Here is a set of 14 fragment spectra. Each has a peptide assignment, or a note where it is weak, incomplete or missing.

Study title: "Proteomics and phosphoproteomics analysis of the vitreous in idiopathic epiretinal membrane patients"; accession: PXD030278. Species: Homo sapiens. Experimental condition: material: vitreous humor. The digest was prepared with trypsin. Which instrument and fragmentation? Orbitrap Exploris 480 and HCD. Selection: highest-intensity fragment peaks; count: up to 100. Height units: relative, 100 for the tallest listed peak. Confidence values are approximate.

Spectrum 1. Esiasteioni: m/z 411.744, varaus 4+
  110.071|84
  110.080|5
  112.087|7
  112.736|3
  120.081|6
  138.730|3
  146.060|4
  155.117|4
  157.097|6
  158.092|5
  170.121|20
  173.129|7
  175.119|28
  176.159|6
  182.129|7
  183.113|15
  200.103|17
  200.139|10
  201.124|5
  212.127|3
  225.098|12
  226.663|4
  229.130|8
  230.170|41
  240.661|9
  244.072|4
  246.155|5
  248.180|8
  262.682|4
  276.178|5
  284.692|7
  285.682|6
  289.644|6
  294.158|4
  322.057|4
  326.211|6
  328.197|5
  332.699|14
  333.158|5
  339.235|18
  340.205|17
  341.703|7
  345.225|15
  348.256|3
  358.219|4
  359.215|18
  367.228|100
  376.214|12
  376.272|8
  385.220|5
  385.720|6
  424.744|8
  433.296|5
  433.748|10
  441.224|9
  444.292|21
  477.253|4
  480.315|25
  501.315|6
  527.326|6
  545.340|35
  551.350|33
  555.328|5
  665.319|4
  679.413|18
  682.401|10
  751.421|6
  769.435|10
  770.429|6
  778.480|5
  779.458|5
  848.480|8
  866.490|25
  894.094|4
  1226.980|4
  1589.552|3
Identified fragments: 110.071 H immonium | 112.087 R-NH3 immonium | 158.092 y1-NH3 | 173.129 int(TV-CO) | 175.119 y1 | 183.113 int(TV-H2O) | 200.103 int(AQ) | 201.124 int(TV) | 225.098 int(SH) | 229.130 y2-NH3 | 230.170 intact tag | 240.661 b2++ | 246.155 y2 | 276.178 b3++ | 328.197 y3-NH3 | 332.699 y6-H2O++ | 339.235 a1 | 340.205 b4++ | 341.703 y6++ | 345.225 y3 | 367.228 b1 | 376.214 y7-H2O++ | 385.220 y7++ | 424.744 y8-H2O++ | 433.748 y8++ | 444.292 y4 | 480.315 b2 | 527.326 y5-H2O | 545.340 y5 | 551.350 b3 | 679.413 b4 | 682.401 y6 | 751.421 y7-H2O | 769.435 y7 | 778.480 b5 | 848.480 y8-H2O | 866.490 y8
Candidate: (+229.16)-HLAQVPSHTVVAR 99%
Bonds covered: 12 of 12
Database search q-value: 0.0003
Residues the ladder does not order: none

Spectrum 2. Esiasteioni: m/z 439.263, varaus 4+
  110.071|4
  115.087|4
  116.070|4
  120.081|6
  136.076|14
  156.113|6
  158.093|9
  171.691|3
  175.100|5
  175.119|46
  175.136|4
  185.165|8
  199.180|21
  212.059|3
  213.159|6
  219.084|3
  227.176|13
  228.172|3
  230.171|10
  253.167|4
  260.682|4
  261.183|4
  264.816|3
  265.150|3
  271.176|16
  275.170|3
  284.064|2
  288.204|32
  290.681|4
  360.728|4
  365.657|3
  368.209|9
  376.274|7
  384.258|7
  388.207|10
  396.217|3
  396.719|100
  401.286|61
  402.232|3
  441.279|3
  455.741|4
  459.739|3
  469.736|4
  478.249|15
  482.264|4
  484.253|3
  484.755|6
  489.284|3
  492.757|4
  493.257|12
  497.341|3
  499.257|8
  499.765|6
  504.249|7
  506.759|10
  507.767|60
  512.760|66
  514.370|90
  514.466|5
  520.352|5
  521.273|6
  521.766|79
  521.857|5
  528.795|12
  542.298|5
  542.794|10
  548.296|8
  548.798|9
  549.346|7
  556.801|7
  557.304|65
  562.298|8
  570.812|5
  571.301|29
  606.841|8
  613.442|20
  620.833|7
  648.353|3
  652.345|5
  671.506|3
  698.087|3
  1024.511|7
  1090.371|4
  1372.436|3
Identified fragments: 110.071 H immonium | 136.076 Y immonium | 158.093 y1-NH3 | 175.119 y1 | 185.165 int(VL-CO) | 199.180 int(LL-CO) | 213.159 int(VL) | 227.176 int(LL) | 230.171 intact tag | 264.816 b4+++ | 271.176 y2-NH3 | 288.204 y2 | 290.681 b2++ | 384.258 y3-NH3 | 388.207 b4-NH3++ | 396.719 b4++ | 401.286 y3 | 469.736 b5-NH3++ | 478.249 b5++ | 497.341 y4-NH3 | 512.760 b6-H2O++ | 514.370 y4 | 521.766 b6++ | 562.298 b7-H2O++ | 571.301 b7++ | 613.442 y5 | 620.833 b8++ | 1024.511 b6-H2O
Candidate: (+229.16)-RH(+57.02)PDYSVVLLLR 70%; else something unlisted 30%

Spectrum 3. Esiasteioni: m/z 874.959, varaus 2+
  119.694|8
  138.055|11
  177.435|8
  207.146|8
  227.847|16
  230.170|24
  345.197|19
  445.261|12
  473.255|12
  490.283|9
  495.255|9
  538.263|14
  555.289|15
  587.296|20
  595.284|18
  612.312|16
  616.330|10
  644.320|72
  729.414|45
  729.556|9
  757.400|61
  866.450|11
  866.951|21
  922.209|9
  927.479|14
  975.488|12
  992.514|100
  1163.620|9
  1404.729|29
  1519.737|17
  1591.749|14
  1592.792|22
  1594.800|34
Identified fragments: 230.170 intact tag | 345.197 b1 | 445.261 a3 | 473.255 b3 | 538.263 y5-NH3 | 555.289 y5 | 587.296 b4 | 595.284 y6-NH3 | 612.312 y6 | 644.320 b5 | 729.414 a6 | 757.400 b6 | 866.450 precursor-NH3++ | 866.951 precursor-NH3++ 13C | 927.479 b8 | 975.488 y10-NH3 | 992.514 y10 | 1404.729 y15
Candidate: (+229.16)-DGANGIP(+15.99)GPIGP(+15.99)P(+15.99)GPR 35%; else (+229.16)-DGANGIP(+15.99)GPIGPP(+15.99)GP(+15.99)R 35%; else something unlisted 30%
The doubt is over which residue is modified.

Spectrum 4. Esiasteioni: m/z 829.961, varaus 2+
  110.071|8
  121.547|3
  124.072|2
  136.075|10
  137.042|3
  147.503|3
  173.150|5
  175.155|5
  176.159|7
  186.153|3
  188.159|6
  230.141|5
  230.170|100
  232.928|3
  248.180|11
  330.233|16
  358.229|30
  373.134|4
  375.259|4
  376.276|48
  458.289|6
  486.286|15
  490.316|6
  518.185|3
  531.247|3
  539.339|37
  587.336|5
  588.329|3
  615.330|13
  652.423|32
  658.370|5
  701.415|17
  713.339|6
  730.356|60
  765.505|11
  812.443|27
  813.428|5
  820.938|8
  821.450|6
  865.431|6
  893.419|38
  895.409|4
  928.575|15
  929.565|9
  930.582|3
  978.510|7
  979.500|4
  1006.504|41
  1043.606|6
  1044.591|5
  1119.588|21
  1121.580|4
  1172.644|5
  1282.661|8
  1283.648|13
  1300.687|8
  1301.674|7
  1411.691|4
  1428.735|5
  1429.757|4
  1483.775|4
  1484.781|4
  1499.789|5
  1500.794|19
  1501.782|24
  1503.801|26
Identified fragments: 136.075 Y immonium | 230.170 intact tag | 330.233 a1 | 358.229 b1 | 373.134 int(QED) | 376.276 y1 | 458.289 a2 | 486.286 b2 | 539.339 y2 | 587.336 a3 | 615.330 b3 | 652.423 y3 | 730.356 b4 | 765.505 y4 | 893.419 b5 | 928.575 y5 | 978.510 a6 | 1006.504 b6 | 1043.606 y6 | 1119.588 b7 | 1172.644 y7 | 1282.661 b8 | 1300.687 y8
Candidate: (+229.16)-QQEDYLLYK(+229.16) selected as M+1 90%
Bonds covered: 8 of 8
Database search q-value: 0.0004
Residues the ladder does not order: none

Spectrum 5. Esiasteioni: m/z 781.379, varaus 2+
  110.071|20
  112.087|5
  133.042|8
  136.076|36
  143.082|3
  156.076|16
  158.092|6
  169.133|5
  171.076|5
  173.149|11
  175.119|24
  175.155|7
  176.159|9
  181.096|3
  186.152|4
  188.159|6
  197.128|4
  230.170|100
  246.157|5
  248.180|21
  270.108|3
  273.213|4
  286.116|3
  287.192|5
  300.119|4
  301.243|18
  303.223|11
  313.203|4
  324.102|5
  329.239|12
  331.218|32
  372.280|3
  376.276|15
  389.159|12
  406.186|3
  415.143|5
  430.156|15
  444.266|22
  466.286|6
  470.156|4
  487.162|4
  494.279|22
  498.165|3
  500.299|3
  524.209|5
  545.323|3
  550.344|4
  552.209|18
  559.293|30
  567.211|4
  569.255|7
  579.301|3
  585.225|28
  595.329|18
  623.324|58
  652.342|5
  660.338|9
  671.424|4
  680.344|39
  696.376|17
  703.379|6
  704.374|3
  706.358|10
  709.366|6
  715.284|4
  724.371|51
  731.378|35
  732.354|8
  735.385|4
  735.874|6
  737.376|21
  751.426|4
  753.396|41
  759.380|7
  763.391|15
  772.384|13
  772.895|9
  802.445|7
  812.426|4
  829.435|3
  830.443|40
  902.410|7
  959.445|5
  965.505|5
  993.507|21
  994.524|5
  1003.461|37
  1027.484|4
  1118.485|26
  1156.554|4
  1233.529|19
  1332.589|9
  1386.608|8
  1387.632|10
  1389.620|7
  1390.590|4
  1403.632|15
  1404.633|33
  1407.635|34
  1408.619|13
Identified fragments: 112.087 R-NH3 immonium | 133.042 C(cam) immonium | 136.076 Y immonium | 158.092 y1-NH3 | 175.119 y1 | 230.170 intact tag | 246.157 y2 | 273.213 a1 | 389.159 y3-NH3 | 406.186 y3 | 444.266 b2 | 487.162 int(YYC(+57.02)) | 559.293 b3 | 569.255 y4 | 660.338 b4 | 703.379 a5 | 715.284 y5-NH3 | 731.378 b5 | 772.384 precursor-H2O++ | 802.445 a6 | 812.426 b6-H2O | 830.443 b6 | 902.410 y7 | 993.507 b7 | 1003.461 y8 | 1118.485 y9 | 1156.554 b8 | 1387.632 b10
Candidate: (+229.16)-AE(+14.02)DTAVYYC(+57.02)AR 90%
Bonds covered: 9 of 10
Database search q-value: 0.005
Residues the ladder does not order: A1-E2

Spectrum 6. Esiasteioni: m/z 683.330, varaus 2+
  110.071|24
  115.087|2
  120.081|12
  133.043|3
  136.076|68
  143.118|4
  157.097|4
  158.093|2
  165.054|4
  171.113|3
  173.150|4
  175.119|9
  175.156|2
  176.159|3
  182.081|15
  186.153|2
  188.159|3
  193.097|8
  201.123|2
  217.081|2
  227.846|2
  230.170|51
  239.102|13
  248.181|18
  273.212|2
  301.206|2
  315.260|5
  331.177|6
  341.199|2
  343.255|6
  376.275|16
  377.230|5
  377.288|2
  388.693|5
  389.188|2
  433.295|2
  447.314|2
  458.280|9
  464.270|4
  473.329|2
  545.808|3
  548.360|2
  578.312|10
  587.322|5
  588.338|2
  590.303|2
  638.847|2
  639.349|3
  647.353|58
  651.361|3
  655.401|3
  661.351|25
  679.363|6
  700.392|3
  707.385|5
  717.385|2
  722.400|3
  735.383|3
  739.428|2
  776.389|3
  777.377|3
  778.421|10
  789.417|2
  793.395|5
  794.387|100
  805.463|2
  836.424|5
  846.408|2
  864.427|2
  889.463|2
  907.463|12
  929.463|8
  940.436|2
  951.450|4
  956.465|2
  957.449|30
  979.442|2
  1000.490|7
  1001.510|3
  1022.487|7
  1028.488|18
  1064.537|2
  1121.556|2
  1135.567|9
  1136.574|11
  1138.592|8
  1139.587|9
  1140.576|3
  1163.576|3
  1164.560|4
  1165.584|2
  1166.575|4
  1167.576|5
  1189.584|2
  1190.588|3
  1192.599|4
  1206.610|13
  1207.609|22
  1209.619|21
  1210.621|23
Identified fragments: 120.081 F immonium | 136.076 Y immonium | 182.081 y1 | 230.170 intact tag | 239.102 y2 | 464.270 b2 | 578.312 b3 | 651.361 a4 | 661.351 b4-H2O | 679.363 b4 | 794.387 b5 | 957.449 b6 | 1000.490 a7 | 1028.488 b7 | 1166.575 b9-H2O | 1167.576 b9-H2O 13C
Candidate: (+229.16)-FSNTDYAVGY 99%
Bonds covered: 8 of 9
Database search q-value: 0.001
Residues the ladder does not order: F1-S2

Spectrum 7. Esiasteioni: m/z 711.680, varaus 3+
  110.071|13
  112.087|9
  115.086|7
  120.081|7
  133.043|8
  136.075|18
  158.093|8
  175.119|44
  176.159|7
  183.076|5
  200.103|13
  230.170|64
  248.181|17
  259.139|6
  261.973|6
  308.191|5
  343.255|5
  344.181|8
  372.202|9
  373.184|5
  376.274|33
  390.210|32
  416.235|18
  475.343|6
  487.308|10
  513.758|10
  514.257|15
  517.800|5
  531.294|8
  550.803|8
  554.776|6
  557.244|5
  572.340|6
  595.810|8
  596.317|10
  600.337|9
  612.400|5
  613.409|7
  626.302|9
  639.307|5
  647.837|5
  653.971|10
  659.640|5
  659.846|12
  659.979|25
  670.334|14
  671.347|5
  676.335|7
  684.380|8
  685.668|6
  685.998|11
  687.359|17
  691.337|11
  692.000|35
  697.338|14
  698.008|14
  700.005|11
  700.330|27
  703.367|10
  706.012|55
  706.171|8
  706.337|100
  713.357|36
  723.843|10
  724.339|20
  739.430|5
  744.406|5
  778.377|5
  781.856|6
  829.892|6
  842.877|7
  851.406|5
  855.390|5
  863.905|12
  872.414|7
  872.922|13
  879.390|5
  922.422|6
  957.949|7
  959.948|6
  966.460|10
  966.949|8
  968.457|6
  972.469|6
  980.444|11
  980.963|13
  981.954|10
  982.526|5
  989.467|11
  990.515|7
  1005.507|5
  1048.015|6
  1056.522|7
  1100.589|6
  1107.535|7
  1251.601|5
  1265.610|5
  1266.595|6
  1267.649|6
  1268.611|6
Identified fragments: 112.087 R-NH3 immonium | 133.043 C(cam) immonium | 136.075 Y immonium | 158.093 y1-NH3 | 175.119 y1 | 230.170 intact tag | 259.139 y2-NH3 | 344.181 b4++ | 372.202 y3-H2O | 373.184 y3-NH3 | 390.210 y3 | 416.235 b2 | 513.758 y8++ | 572.340 b3 | 670.334 b4-NH3 | 687.359 b4 | 706.012 precursor-NH3+++ | 723.843 y11++ | 863.905 b12-NH3++ | 872.414 b12++ | 872.922 b12++ 13C | 1107.535 b7
Candidate: (+229.16)-ADRDQYELLC(+57.02)LDNTR plus a sodium ion in place of a proton (+21.982 Da), site not determined 25%; else something unlisted 75%

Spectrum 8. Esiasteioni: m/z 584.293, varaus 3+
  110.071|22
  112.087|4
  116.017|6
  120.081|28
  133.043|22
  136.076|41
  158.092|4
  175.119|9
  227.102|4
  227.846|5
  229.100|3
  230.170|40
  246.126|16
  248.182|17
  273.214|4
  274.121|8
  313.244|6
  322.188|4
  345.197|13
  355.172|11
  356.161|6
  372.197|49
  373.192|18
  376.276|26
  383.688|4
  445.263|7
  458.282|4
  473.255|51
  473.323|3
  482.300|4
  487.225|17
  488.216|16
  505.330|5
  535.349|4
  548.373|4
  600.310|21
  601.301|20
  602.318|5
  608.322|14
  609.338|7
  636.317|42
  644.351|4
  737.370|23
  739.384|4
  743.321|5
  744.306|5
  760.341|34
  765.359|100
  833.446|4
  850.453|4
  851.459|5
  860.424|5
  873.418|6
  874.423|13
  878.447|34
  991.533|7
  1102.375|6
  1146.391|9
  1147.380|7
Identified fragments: 112.087 R-NH3 immonium | 133.043 C(cam) immonium | 136.076 Y immonium | 158.092 y1-NH3 | 175.119 y1 | 230.170 intact tag | 246.126 int(LC(+57.02)-CO) | 274.121 int(LC(+57.02)) | 345.197 b1 | 355.172 y3-NH3 | 372.197 y3 | 445.263 a2 | 473.255 b2 | 487.225 y4 | 600.310 y5 | 608.322 a3 | 636.317 b3 | 737.370 a4 | 760.341 y6 | 765.359 b4 | 850.453 a5 | 873.418 y7 | 878.447 b5 | 991.533 b6
Candidate: (+229.16)-DQYELLC(+57.02)LDNT(-18.01)R 90%
Bonds covered: 10 of 11
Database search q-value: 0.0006
Residues the ladder does not order: N10-T11

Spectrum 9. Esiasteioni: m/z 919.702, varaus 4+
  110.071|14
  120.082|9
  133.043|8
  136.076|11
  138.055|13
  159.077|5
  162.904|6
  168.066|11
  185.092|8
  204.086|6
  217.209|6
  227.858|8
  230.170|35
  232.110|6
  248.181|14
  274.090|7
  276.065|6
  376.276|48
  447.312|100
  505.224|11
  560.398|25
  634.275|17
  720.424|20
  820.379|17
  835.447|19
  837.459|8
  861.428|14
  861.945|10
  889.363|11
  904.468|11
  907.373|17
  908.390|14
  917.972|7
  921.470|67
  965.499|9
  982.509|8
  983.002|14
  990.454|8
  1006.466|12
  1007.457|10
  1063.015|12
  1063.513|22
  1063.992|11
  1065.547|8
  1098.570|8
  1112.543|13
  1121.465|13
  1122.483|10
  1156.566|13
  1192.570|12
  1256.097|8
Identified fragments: 133.043 C(cam) immonium | 159.077 int(SA) | 230.170 intact tag | 276.065 int(DC(+57.02)) | 376.276 y1 | 447.312 y2 | 505.224 b2 | 560.398 y3 | 634.275 b3 | 720.424 y4 | 835.447 y5 | 861.428 b11++ | 889.363 b5-H2O | 907.373 b5 | 917.972 b12++ | 982.509 b13++ | 983.002 b13++ 13C | 1006.466 b6 | 1065.547 y7 | 1121.465 b7
Candidate: (+229.16)-C(+57.02)DEWSVN(+0.98)SVGK(+229.16)IEC(+57.02)VSAETTEDC(+57.02)IAK(+229.16) 95%
Bonds covered: 14 of 25
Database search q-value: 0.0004
Residues the ladder does not order: C1-D2, W4-S5, S8-K11, C14-T19, T20-E21

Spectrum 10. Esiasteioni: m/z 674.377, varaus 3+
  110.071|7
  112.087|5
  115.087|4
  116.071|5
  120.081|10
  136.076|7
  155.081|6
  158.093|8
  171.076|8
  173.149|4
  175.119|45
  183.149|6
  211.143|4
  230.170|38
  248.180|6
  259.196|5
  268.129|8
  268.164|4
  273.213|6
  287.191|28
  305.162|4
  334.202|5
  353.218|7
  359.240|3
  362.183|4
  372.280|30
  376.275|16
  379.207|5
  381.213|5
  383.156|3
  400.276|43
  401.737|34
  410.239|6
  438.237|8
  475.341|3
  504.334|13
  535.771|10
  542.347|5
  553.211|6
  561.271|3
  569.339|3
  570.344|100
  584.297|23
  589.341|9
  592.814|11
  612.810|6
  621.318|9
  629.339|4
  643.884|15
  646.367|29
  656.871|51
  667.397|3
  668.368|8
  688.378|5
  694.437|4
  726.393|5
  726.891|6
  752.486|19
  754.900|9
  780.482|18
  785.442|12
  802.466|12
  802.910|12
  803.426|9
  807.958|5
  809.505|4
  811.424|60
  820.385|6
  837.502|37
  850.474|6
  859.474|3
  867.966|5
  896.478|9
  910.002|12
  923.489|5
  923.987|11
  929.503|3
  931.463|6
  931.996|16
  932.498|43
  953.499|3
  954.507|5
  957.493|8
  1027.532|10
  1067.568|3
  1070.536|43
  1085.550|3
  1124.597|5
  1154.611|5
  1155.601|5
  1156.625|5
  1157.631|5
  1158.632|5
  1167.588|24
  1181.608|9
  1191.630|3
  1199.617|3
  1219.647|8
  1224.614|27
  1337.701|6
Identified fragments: 112.087 R-NH3 immonium | 120.081 F immonium | 155.081 int(GP) | 158.093 y1-NH3 | 171.076 int(P(+15.99)G) | 175.119 y1 | 183.149 int(PL-CO) | 211.143 int(PL) | 230.170 intact tag | 259.196 a1 | 268.129 int(P(+15.99)GP) | 268.164 int(GPL) | 287.191 b1 | 305.162 y2-NH3 | 362.183 y3-NH3 | 372.280 a2 | 379.207 y3 | 381.213 int(LP(+15.99)GP) | 383.156 int(PP(+15.99)GD) | 400.276 b2 | 401.737 y7++ | 438.237 int(P(+15.99)GPLG) | 535.771 y10-NH3++ | 542.347 a4 | 570.344 b4 | 584.297 y11-NH3++ | 589.341 y5 | 592.814 y11++ | 612.810 y12-NH3++ | 621.318 y12++ | 629.339 y6-NH3 | 646.367 y6 | 667.397 b5 | 668.368 precursor-H2O+++ | 688.378 b12++ | 726.393 y14++ | 726.891 y14++ 13C | 752.486 a6 | 754.900 y15++ | 780.482 b6 | 785.442 y7-NH3 | 802.466 y7 | 802.910 y16-NH3++ | 809.505 a7 | 811.424 y16++ | 837.502 b7 | 850.474 b16++ | 867.966 y17++ | 957.493 y9-NH3 | 1070.536 y10-NH3 | 1167.588 y11-NH3 | 1219.647 b11 | 1224.614 y12-NH3 | 1337.701 y13-NH3
Candidate: (+229.16)-GLP(+15.99)GPLGPP(+15.99)GDRGPIGFR 75%; else something unlisted 25%

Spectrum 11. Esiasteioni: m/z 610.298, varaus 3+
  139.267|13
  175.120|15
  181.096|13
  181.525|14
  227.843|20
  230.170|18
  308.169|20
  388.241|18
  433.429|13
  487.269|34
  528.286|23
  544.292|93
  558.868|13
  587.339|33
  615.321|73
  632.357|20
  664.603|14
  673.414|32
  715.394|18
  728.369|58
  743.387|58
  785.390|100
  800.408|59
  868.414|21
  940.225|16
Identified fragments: 175.120 y1 | 230.170 intact tag | 308.169 y7++ | 388.241 a2 | 487.269 b3 | 528.286 y6 | 544.292 b4 | 615.321 b5 | 715.394 a6 | 728.369 y8 | 743.387 b6 | 785.390 y9 | 800.408 b7
Candidate: (+229.16)-GEAGAQGPM(+15.99)GP(+15.99)SGPAGAR 45%; else (+229.16)-GEAGAQGP(+15.99)MGP(+15.99)SGPAGAR 15%; else something unlisted 40%
The doubt is over which residue is modified.

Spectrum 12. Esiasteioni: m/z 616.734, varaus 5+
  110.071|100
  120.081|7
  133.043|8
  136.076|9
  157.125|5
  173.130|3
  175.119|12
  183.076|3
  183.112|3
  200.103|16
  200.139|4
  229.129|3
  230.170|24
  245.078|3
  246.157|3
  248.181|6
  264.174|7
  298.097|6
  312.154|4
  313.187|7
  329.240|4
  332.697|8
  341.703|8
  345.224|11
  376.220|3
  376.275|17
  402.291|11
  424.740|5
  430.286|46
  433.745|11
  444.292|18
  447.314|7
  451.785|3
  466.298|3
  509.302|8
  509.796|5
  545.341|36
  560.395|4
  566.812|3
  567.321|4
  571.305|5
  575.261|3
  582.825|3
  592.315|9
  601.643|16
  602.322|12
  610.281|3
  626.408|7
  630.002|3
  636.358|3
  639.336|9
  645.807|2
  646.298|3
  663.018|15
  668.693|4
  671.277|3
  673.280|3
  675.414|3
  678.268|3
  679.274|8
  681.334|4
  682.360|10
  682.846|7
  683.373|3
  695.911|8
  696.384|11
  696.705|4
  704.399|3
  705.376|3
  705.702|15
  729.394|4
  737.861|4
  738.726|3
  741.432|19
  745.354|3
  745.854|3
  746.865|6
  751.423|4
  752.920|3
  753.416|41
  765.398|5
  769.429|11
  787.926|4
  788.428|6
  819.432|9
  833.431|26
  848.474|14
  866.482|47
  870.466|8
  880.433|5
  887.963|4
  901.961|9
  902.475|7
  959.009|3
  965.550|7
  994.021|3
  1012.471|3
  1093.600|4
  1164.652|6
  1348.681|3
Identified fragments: 110.071 H immonium | 133.043 C(cam) immonium | 136.076 Y immonium | 175.119 y1 | 200.103 int(AQ) | 229.129 y2-NH3 | 230.170 intact tag | 245.078 int(DE) | 246.157 y2 | 264.174 b2++ | 298.097 int(C(+57.02)H) | 312.154 int(PVD) | 313.187 int(LAQ) | 332.697 y6-H2O++ | 341.703 y6++ | 345.224 y3 | 402.291 a1 | 424.740 y8-H2O++ | 430.286 b1 | 433.745 y8++ | 444.292 y4 | 545.341 y5 | 582.825 y11++ | 601.643 b10+++ | 626.408 b3 | 636.358 int(YK(+229.16)D) | 639.336 b11+++ | 663.018 b12+++ | 705.702 b13+++ | 738.726 b14+++ | 741.432 b4 | 751.423 y7-H2O | 753.416 b8++ | 765.398 int(DEYK(+229.16)) | 769.429 y7 | 833.431 b9++ | 848.474 y8-H2O | 866.482 y8 | 901.961 b10++ | 965.550 y9 | 994.021 b12++ | 1093.600 y10 | 1164.652 y11
Candidate: (+229.16)-K(+72.02)PVDEYK(+229.16)DC(+57.02)HLAQVPSHTVVAR 75%; else something unlisted 25%

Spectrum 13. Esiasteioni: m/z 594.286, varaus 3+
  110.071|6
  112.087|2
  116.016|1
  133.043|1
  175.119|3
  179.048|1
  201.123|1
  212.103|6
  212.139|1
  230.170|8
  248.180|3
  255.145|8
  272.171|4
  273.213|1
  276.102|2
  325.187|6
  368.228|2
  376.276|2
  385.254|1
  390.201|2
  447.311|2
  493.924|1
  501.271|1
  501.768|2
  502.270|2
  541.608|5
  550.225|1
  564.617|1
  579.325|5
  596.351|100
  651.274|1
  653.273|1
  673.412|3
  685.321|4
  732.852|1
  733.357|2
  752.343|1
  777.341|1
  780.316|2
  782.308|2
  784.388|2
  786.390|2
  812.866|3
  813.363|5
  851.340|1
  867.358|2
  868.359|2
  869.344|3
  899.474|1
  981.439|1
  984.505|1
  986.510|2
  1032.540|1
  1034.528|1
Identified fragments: 112.087 R-NH3 immonium | 133.043 C(cam) immonium | 179.048 y1 | 230.170 intact tag | 276.102 y2 | 390.201 b1 | 501.271 y8++ | 550.225 b2 | 651.274 b3 | 685.321 y5-NH3 | 780.316 b4 | 784.388 y6-NH3 | 867.358 b5 | 984.505 y8-NH3
Candidate: (+229.16)-C(+57.02)C(+57.02)TESLVNRRPC(+57.02) 90%
Bonds covered: 7 of 11
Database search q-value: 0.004
Residues the ladder does not order: L6-R10

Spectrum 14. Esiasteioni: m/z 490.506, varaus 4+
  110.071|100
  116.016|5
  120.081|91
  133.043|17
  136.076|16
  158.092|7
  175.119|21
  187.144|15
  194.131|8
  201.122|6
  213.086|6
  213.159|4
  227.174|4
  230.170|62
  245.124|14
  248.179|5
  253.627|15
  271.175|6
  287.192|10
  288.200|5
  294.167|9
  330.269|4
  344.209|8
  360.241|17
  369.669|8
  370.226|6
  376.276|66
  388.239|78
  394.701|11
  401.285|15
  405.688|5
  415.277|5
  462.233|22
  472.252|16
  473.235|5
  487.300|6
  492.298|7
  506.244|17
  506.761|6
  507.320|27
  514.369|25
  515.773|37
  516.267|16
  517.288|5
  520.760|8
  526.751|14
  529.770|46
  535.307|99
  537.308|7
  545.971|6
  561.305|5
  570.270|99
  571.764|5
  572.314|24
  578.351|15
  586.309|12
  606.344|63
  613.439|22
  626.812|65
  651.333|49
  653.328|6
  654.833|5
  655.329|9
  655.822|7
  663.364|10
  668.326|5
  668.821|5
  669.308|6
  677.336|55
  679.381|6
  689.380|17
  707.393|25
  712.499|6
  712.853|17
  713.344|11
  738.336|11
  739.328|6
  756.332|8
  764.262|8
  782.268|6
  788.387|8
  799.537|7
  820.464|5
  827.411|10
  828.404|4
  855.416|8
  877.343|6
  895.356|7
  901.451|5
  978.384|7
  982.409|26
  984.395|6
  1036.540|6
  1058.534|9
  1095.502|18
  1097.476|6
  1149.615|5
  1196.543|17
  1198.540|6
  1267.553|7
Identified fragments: 110.071 H immonium | 120.081 F immonium | 133.043 C(cam) immonium | 201.122 int(LS) | 230.170 intact tag | 287.192 b1 | 360.241 a2 | 370.226 b2-H2O | 376.276 y1 | 388.239 b2 | 394.701 y4++ | 526.751 y6++ | 535.307 b3 | 570.270 y7++ | 578.351 a4 | 606.344 b4 | 626.812 y8++ | 651.333 y3 | 668.326 y9-H2O++ | 668.821 y9-NH3++ | 677.336 y9++ | 689.380 b5-H2O | 707.393 b5 | 712.853 y10++ | 788.387 y4 | 828.404 y12-NH3++ | 1058.534 b8
Candidate: (+229.16)-GTFATLSELHC(+57.02)DK(+229.16) and a sodium ion in place of a proton (+21.982 Da), position not fixed by the fragments 90%